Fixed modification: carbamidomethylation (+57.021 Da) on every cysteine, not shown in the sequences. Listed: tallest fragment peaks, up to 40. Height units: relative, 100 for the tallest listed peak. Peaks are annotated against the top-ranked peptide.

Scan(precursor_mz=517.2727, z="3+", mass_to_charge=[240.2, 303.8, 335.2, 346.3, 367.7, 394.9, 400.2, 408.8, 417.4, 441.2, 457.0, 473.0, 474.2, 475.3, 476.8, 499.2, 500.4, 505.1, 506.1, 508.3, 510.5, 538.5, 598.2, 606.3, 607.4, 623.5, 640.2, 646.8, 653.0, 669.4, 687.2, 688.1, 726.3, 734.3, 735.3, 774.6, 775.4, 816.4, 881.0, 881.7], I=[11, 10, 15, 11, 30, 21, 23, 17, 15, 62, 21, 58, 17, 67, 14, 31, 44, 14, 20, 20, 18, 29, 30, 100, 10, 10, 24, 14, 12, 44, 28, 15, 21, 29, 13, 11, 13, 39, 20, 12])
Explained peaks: y_3 346.3; y_4 475.3; y_5 606.3; y_5^2 303.8; y_6 734.3; y_6^2 367.7; y_7^2 441.2; y_8^2 476.8; b_5 598.2; b_6 669.4; b_6^2 335.2; b_7 816.4; b_7^2 408.8; b_8^2 473.0; b_9^2 538.5; y_11-H2O^2 653.0; y_5 iso1 607.4; y_6 iso1 735.3
Candidates:
1. VKEQLAFQMEQAK (prob. 99%)
Protein's organism: Mus musculus
Precursor neutral mass: 1548.796 Da
Order not shown by the fragments: V1-L5, Q11-K13

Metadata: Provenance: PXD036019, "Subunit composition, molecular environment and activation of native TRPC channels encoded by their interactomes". The study's record names Mus musculus and Rattus norvegicus. The study characterises the subunit composition and interactomes of native TRPC channel complexes in rodent brain by affinity purification of solubilised plasma membrane fractions with TRPC isoform-specific antibodies, followed by LC-MS/MS. Purifications from rat and mouse brain use different detergents, and purifications from TRPC knockout mouse brains serve as specificity controls. Conditions of this sample: material: brain plasma membrane-enriched fraction; genotype: wild type; extract: solubilised in ComplexioLyte CL-91. Protease used: trypsin. Low-resolution MS/MS; allow 0.5 m/z on fragment masses.